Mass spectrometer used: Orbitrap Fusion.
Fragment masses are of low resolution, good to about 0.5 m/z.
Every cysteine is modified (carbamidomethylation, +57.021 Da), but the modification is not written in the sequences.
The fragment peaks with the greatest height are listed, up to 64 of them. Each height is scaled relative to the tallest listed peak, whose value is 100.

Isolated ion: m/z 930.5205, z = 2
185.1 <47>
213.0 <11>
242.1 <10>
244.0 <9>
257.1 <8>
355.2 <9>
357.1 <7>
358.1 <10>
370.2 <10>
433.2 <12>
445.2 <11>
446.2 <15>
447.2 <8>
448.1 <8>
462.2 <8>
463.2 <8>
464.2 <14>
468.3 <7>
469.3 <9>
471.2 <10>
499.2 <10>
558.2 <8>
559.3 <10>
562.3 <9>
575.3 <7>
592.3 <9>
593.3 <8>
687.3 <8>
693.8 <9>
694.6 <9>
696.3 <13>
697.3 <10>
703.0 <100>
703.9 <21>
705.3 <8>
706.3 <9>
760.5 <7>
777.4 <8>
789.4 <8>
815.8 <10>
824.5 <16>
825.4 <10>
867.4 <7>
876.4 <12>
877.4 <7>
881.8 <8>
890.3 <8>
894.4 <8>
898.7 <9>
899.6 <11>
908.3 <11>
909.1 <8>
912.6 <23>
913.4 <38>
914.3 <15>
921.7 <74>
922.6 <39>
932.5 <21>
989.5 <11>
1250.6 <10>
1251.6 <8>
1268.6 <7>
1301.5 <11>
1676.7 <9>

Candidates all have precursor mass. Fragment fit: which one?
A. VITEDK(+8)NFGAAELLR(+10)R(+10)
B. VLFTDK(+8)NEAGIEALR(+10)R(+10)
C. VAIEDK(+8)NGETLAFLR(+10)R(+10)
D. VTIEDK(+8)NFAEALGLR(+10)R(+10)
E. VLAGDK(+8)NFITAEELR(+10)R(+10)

Which one? E, VLAGDK(+8)NFITAEELR(+10)R(+10). Compare the matched b and y ions: 8 for A, 5 for B, 2 for C, 5 for D and 11 for E.

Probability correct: 0.99
Peak assignments: {"y1 or a2": 185.1, "b2": 213.0, "y3-H2O": 446.2, "y3": 464.2, "b6": 592.3, "y11²⁺": 703.0, "y5-NH3": 705.3, "b7": 706.3, "y12²⁺": 760.5, "y14²⁺": 824.5, "y7-H2O": 876.4, "y7": 894.4, "precursor-H2O²⁺": 921.7, "y8-H2O": 989.5, "b12-NH3 or y10-H2O": 1250.6, "y10": 1268.6}